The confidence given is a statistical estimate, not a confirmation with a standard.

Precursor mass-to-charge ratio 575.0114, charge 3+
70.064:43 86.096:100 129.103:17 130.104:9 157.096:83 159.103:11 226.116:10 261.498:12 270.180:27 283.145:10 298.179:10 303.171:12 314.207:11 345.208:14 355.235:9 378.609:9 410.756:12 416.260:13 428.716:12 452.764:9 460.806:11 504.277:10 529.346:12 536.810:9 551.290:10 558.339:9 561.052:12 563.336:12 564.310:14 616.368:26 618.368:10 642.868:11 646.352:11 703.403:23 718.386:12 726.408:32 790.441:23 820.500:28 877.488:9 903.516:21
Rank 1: (+43.01)-IRPLSPLLSSSLLQR
Assignment confidence: 60%
Next best: none close
Peak annotations:
70.064,imm(P)
86.096,imm(L/I)
129.103,a(1)+
157.096,b(1)+
303.171,y(2)+
314.207,internal-LLS
345.208,b(6)-H2O++
410.756,b(7)++
416.260,y(3)+
529.346,y(4)+
616.368,y(5)+
703.403,y(6)+
790.441,y(7)+
820.500,b(7)+
903.516,y(8)+

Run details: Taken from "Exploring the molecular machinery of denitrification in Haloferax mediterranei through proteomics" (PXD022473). The sample was obtained from Haloferax mediterranei ATCC 33500. Sample conditions: strain: R-4 (ATCC 33500); material: membrane fraction (detergent micelles); genotype: wild type; treatment: anaerobic with 50 mM nitrate (denitrifying); time: 6 days anaerobic incubation; medium: 20% salt water with 0.5% yeast extract; extract: Triton X-100 solubilised membrane proteins; method: reversed-phase peptide LC, positive ESI QTOF, Auto MS/MS. Digested with trypsin. Fragmentation: CID.